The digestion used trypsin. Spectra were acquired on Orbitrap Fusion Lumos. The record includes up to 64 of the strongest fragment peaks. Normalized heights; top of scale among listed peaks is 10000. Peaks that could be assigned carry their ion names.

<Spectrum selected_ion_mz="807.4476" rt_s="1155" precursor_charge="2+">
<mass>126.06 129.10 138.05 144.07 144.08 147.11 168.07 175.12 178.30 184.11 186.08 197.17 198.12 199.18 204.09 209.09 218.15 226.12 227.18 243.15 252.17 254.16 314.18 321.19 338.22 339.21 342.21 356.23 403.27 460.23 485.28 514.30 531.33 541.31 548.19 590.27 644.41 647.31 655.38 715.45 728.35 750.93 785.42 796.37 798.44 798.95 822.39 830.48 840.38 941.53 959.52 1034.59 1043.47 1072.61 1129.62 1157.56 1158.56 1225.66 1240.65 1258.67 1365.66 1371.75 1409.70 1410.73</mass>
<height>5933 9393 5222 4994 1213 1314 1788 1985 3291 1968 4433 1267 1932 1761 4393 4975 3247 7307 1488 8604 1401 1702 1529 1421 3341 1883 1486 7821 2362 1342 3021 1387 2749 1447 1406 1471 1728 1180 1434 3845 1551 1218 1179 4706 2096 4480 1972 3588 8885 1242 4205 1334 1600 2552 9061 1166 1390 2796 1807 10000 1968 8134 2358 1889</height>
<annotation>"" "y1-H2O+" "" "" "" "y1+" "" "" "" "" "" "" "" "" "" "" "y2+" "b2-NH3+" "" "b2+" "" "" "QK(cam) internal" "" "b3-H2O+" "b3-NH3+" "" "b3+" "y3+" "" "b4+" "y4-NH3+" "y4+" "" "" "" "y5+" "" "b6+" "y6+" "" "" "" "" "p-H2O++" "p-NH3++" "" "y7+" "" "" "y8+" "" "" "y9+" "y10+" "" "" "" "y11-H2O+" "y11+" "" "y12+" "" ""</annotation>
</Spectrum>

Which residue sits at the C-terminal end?
Lysine, written K.

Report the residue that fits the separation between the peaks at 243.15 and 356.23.
The gap comes to 113.08. The residue that fits is leucine or isoleucine (L/I), residue mass 113.08.

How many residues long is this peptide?
Peptide length = 14 residues.

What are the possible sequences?
NKLEGLEDALQK(cam)AK
Confidence: high, 90%

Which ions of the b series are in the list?
b2, b3, b4 and b6.

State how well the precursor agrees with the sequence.
Calculation gives m/z 807.4465, hence an error of +1.4 ppm.

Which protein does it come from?
Keratin, type II cytoskeletal 6A (KRT6A, P02538), residues 425 to 438; it is shared, with other genes numbering 2.

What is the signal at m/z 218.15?
Identity of m/z 218.15: y2+ - the last 2 residues (AK), charge 1+.